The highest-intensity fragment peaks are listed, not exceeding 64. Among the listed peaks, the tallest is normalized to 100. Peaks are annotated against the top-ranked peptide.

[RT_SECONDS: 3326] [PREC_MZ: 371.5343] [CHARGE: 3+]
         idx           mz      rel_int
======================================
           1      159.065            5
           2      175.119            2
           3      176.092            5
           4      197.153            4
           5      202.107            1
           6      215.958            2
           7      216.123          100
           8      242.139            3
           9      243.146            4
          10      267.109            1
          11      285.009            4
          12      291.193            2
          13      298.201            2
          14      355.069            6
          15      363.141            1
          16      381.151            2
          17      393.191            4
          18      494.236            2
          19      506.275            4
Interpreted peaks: 175.119 = y1; 267.109 = b2; 363.141 = b3-H2O; 381.151 = b3; 393.191 = y3; 494.236 = b4; 506.275 = y4
Best hit: EHNLLLSMR (90%)
PTMs: none; Calculated mass: 1111.5808 Da; Error: +0.2 ppm; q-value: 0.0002; Species: Bos taurus; Observed mass: 1111.581 Da; Residues whose order the peaks leave open: E1-H2, S7-M8

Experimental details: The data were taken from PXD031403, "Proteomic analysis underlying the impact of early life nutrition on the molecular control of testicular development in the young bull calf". The analysed material came from Bos taurus. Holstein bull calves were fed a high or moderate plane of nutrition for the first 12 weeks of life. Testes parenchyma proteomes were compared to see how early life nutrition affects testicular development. Conditions of this sample: material: testes parenchyma. The proteins had been digested by trypsin. The instrument in this experiment was Q Exactive; ions were fragmented by HCD.